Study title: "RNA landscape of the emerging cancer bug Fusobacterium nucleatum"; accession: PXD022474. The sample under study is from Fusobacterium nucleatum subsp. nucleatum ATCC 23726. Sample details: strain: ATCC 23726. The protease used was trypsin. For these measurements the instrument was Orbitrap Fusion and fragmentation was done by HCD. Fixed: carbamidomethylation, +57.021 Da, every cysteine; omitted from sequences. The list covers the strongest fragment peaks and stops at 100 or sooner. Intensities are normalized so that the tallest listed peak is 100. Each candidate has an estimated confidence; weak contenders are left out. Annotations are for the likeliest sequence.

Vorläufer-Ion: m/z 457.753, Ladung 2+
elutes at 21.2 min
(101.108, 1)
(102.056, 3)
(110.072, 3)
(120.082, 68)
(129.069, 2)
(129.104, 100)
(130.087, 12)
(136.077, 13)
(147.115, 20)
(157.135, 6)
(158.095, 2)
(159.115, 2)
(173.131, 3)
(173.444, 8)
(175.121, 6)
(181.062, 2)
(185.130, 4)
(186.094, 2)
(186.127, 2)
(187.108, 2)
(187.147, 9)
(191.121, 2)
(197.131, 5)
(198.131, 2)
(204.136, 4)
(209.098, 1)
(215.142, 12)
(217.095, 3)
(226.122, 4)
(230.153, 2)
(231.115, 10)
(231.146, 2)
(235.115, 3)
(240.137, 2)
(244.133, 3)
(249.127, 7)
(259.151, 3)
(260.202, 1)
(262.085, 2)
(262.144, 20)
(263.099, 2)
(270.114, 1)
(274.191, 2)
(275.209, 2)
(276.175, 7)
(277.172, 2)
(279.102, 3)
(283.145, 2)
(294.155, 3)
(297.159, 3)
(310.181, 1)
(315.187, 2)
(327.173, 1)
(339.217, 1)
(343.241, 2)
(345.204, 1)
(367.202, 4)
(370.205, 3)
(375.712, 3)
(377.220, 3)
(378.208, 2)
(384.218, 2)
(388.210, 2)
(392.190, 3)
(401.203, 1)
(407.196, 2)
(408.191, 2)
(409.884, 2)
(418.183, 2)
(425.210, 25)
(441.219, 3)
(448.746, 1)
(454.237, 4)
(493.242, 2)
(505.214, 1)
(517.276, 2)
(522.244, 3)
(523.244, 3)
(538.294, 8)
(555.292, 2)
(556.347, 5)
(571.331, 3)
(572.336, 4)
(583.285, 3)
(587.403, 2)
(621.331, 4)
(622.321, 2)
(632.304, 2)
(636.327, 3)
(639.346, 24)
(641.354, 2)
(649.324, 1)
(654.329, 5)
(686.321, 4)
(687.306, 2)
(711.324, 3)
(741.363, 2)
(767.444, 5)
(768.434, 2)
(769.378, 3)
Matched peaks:
y1	147.115
y2	262.144
y3	425.210
y4	538.294
y5	639.346
y6	767.444
b2	276.175
b3	377.220
y1-H2O	129.104
y1-NH3	130.087
y2-H2O	244.133
y3-H2O	407.196
y5-H2O	621.331
y5-NH3	622.321
y6-NH3^2	375.712
b2-NH3	259.151
internal KTL	343.241
internal TLY	378.208
internal LYD	392.190
Imm-K	101.108
Imm-F	120.082
Imm-Y	136.077
Interpretation: FKTLYDK, probability 0.99
Mods: none
Elemental formula: C44H67N9O12
Intensity explained: 59%
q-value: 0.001
From protein: Efflux transporter, RND family, MFP subunit (HMPREF0397_1743, D5REV8)
Residues: 135-141
Residues the ladder does not order: none